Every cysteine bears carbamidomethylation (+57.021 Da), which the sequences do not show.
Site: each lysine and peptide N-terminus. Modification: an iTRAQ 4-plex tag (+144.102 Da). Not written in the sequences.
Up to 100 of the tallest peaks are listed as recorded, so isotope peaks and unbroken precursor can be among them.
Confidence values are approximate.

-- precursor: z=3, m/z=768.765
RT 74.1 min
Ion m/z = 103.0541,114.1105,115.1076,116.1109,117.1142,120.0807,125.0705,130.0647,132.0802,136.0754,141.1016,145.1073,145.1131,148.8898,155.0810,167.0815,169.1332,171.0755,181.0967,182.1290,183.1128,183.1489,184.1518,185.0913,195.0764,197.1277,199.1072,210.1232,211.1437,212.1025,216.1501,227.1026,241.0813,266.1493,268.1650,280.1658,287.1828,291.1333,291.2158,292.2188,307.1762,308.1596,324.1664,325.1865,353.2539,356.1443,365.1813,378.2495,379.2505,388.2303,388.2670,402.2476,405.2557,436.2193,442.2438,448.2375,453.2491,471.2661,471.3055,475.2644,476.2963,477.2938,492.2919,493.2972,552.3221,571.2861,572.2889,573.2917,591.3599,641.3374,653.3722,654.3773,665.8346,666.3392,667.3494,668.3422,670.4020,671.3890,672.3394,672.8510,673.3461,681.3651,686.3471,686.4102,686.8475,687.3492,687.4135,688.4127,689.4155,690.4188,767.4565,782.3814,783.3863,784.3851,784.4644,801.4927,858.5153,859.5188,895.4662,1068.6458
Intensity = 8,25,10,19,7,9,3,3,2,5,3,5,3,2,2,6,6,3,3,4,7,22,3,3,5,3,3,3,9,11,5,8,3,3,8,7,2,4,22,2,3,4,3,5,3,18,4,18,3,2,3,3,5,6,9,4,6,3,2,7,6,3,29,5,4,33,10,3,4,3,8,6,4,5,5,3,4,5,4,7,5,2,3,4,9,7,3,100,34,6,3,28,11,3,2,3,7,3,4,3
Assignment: APEEPNIQVNPLGIPVNSK
Probability correct: 0.99
Modified residues: only the fixed ones
Molecular formula: C97[13C]6H170N26[15N]2O31
Intensity explained: 69%
Backbone bonds with an ion: 14 of 18
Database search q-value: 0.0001
Protein: Cell surface glycoprotein MUC18 (MCAM, P43121)
Species: Homo sapiens
Neutral mass: 2303.273 Da
Fragment assignments: 114.1105 -> reporter ion, 115.1076 -> reporter ion, 116.1109 -> reporter ion, 117.1142 -> reporter ion, 169.1332 -> int PV-28, 183.1489 -> int PL-28, 184.1518 -> int PL-28 M+1, 197.1277 -> int PV, 199.1072 -> int PE-28, 211.1437 -> int PL, 212.1025 -> int PN, 216.1501 -> b1, 227.1026 -> int PE, 268.1650 -> int PLG, 291.2158 -> y1, 292.2188 -> y1 M+1, 325.1865 -> int PNI, 356.1443 -> int PEE, 378.2495 -> y2, 379.2505 -> y2 M+1, 442.2438 -> b3, 453.2491 -> int PNIQ, 475.2644 -> y3-17, 492.2919 -> y3, 493.2972 -> y3 M+1, 571.2861 -> b4, 572.2889 -> b4 M+1, 573.2917 -> b4 M+2, 591.3599 -> y4, 668.3422 -> b5, 670.4020 -> y5-18, 671.3890 -> y5-17, 688.4127 -> y5, 689.4155 -> y5 M+1, 690.4188 -> y5 M+2, 782.3814 -> b6, 783.3863 -> b6 M+1, 784.3851 -> b6 M+2, 784.4644 -> y6-17, 801.4927 -> y6, 858.5153 -> y7, 859.5188 -> y7 M+1, 895.4662 -> b7, 1068.6458 -> y9

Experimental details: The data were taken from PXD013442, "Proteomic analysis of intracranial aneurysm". Taxon: Homo sapiens. Sample conditions: material: brain vessel tissue; groups in itraq mix: control and three intracranial aneurysm subgroups (pooled). Digestion was done with trypsin. Acquisition details: instrument LTQ Orbitrap, fragmentation HCD.